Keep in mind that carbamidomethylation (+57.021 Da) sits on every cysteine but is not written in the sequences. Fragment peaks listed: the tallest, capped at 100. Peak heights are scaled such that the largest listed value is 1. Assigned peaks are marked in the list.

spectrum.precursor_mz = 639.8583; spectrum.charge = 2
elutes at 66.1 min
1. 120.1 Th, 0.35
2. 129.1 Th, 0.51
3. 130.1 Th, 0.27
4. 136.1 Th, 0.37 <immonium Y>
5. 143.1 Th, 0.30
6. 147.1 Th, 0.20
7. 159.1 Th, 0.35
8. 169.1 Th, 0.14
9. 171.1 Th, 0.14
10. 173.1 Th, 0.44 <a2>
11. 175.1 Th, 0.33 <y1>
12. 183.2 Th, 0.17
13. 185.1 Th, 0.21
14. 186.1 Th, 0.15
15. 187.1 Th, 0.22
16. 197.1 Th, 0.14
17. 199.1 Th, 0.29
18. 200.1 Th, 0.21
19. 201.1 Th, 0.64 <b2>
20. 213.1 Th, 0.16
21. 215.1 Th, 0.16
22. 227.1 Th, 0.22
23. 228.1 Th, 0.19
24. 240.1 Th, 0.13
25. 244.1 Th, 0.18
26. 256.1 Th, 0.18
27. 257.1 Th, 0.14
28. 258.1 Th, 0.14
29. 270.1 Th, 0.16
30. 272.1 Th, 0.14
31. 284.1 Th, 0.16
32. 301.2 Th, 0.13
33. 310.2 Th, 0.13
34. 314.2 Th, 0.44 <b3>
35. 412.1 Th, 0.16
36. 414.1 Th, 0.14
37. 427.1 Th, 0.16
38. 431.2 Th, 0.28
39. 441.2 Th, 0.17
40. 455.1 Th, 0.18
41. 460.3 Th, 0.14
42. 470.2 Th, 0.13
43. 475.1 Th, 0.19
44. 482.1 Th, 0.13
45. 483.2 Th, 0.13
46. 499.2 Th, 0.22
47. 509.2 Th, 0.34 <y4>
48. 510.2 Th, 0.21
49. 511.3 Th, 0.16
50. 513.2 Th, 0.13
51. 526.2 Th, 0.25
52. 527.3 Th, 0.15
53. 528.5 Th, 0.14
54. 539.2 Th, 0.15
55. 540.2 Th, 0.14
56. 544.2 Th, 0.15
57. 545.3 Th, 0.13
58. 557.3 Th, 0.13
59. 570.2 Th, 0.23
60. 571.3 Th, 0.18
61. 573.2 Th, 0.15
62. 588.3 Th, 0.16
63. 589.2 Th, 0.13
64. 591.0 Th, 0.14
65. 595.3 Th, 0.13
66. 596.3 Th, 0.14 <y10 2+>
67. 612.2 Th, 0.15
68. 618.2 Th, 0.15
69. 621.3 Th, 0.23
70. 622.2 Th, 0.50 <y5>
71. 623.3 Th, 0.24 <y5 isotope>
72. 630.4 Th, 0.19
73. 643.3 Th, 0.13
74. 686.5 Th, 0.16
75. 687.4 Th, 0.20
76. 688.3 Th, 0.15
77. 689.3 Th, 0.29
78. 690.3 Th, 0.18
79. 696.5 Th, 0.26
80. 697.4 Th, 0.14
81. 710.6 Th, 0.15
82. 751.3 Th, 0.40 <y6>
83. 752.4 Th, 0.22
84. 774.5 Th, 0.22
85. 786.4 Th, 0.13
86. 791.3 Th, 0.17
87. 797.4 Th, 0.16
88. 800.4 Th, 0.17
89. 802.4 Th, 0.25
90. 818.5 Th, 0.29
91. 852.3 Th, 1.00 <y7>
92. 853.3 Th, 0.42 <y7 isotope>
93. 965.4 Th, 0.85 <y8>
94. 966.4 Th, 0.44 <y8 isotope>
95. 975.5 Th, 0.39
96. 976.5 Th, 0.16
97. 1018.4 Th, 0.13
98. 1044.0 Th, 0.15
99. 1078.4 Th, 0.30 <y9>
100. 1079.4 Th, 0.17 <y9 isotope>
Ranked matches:
1) SLIITELGYNR, probability 99%
Mods: none; Error: +3.2 ppm; Intensity explained: 31%; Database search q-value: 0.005; Precursor neutral mass: 1277.702 Da

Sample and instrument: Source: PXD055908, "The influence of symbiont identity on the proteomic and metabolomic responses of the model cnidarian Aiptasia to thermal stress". Sample species: Exaiptasia diaphana. Sample details: material: host tissue fraction (symbionts removed). The digest was prepared with trypsin. Spectra from Orbitrap Fusion Lumos, fragmentation method HCD. Expect fragment mass errors of up to 0.5 m/z.